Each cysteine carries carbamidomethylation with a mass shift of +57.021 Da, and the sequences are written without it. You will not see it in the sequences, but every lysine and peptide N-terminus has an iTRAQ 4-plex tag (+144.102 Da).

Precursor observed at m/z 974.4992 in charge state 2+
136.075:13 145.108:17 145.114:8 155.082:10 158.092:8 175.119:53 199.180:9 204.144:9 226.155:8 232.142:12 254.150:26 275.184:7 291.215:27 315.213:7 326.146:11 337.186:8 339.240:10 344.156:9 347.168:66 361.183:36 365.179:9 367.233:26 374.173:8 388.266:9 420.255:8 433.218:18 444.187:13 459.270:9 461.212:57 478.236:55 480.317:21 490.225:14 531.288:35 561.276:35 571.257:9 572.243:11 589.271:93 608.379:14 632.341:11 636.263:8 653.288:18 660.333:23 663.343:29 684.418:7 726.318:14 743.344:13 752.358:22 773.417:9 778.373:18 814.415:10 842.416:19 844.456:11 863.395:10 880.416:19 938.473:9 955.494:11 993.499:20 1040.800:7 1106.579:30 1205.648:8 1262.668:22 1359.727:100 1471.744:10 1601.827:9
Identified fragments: y1 +R (175.119), y3 +GE (361.183), y4 +E (490.225), y5 +Y (653.288), y6 +V (752.358), y7 +Q (880.416), y8 +I (993.499), y9 +L (1106.579), y10 +V (1205.648), y11 +G (1262.668), y12 +P (1359.727), y14 +NQ (1601.827), b1 +S (232.142), b2 +D (347.168), b3 +N (461.212), b4 +Q (589.271), b6 +PG (743.344), b7 +V (842.416), b8 +L (955.494), y1-NH3 (158.092), y3-NH3 (344.156), y5-NH3 (636.263), y7-NH3 (863.395), b3-NH3 (444.187), b4-H2O (571.257), b4-NH3 (572.243), b6-NH3 (726.318), b8-NH3 (938.473), a1 (204.144), a3 (433.218), a4 (561.276), a7 (814.415), PG internal (155.082), PGV internal (254.150), PGVL internal (367.233), PGVLI internal (480.317), PGVLIQ internal (608.379), imm(Y) (136.075), tag ion (145.108)
Likeliest peptide: SDNQPGVLIQVYEGER
Estimated probability: 99%
Next best: nothing close
Theoretical neutral mass: 1946.9820 Da | Precursor mass error: +1.0 ppm | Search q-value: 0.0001 | Measured neutral mass: 1946.984 Da | Termini: one end was not made by the enzyme

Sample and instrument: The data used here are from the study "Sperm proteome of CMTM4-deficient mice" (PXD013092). The sample analysed here came from Mus musculus. Sample details: material: sperm; itraq mix: Cmtm4 knockout and wild type. Digestion was done with trypsin. The instrument was Q Exactive.